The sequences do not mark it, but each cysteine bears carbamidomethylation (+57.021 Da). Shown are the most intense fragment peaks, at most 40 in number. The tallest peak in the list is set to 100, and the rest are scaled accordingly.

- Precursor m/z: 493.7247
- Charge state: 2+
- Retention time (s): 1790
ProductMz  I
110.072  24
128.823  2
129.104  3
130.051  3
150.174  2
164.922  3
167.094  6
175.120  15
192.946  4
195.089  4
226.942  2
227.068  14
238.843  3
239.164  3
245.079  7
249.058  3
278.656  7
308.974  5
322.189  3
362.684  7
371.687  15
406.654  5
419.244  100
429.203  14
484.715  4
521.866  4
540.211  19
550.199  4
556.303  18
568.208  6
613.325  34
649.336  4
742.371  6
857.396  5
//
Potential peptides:
* (+42.01)-SDEGHPFR | 0.99
Modified residues: acetylation on the N-terminus
Chemical formula: C42H59N13O15
From protein: Reticulon-4 (RTN4, Q9NQC3)
Protein's organism: Homo sapiens
Neutral mass: 985.435 Da
Peaks accounted for: 419.244 (y3), 613.325 (y5), 110.072 (imm H), 540.211 (a5), 556.303 (y4), 175.120 (y1), 371.687 (y6++), 227.068 (b2-H2O), 429.203 (y7++), 362.684 (y6-H2O++), 245.079 (b2), 278.656 (y4++), 167.094 (internal GH-CO), 742.371 (y6), 568.208 (b5), 857.396 (y7), 484.715 (p-H2O++), 195.089 (internal GH), 550.199 (b5-H2O), 322.189 (y2), 130.051 (b1)

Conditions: Source organism: Homo sapiens. Proteins were proteolysed with trypsin. How were the ions fragmented? By HCD.